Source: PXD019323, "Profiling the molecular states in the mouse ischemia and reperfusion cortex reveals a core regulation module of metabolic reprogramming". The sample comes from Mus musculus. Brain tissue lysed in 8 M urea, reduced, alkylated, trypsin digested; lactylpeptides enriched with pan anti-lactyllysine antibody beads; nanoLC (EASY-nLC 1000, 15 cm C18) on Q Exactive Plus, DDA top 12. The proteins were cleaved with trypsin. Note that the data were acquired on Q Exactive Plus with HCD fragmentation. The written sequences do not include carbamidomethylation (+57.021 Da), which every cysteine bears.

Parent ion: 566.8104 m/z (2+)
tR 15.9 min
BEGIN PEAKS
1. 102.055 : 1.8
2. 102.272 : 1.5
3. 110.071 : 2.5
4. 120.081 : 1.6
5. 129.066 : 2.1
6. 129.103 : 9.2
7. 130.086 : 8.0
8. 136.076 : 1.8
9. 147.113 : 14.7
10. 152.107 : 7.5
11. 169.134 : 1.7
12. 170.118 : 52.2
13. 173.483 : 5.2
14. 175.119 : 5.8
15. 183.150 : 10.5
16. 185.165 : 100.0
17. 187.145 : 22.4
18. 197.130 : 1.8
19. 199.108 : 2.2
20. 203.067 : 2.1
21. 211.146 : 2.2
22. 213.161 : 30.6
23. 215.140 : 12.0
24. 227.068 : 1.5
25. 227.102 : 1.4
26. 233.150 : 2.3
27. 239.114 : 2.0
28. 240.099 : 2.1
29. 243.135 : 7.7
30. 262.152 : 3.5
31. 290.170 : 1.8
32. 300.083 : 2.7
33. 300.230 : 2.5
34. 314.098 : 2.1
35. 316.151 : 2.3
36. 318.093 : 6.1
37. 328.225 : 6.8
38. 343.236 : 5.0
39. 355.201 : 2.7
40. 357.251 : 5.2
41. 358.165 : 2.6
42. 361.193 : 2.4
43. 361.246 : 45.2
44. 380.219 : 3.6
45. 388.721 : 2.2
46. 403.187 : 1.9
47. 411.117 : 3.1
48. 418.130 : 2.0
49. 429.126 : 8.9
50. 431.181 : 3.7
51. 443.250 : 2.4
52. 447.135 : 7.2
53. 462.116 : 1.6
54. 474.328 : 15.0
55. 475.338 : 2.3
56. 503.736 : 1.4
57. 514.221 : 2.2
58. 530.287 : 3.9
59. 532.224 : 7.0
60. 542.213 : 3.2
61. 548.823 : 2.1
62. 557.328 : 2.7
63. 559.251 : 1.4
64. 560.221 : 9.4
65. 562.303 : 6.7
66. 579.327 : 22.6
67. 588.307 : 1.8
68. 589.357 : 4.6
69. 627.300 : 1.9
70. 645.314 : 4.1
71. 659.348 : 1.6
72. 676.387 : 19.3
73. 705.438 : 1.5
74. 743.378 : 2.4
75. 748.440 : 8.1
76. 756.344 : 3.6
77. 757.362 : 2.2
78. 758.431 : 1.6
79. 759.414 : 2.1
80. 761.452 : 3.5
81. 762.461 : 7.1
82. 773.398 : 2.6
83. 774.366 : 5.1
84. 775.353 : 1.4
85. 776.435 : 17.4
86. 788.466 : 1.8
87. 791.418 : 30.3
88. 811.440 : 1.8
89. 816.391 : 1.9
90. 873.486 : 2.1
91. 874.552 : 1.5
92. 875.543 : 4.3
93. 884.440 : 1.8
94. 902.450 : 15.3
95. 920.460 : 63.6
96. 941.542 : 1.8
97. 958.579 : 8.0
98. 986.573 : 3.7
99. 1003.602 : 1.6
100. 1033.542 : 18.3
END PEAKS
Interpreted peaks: y1 at 147.113 | y2 at 361.246 | y3 at 474.328 | y4 at 589.357 | y5 at 676.387 | y6 at 791.418 | y7 at 920.460 | y8 at 1033.542 | b2 at 213.161 | y1-H2O at 129.103 | y1-NH3 at 130.086 | y2-H2O at 343.236 | y7-H2O at 902.450 | a2 at 185.165 | internal DS at 203.067 | internal LE-CO at 215.140 | internal LE at 243.135 | internal DSD-H2O at 300.083 | internal LK[hydroxyisobutyryl]-CO at 300.230 | internal SDL at 316.151 | internal DSD at 318.093 | internal LK[hydroxyisobutyryl] at 328.225 | internal LED at 358.165 | internal DSDL at 431.181 | internal DLK[hydroxyisobutyryl] at 443.250 | internal EDSD at 447.135 | internal SDLK[hydroxyisobutyryl] at 530.287 | imm(E) at 102.055
Leading candidate: VLEDSDLK[hydroxyisobutyryl]K
Match probability: 90%
Modified residues: hydroxyisobutyrylation on K8 | Monoisotopic mass: 1131.6023 Da | Error: +3.5 ppm | Explained intensity: 57% | Protein match: Endoplasmic reticulum chaperone BiP (Hspa5, P20029) | Position in protein: 346-354 | Protein's organism: Mus musculus | Residues the ladder does not order: none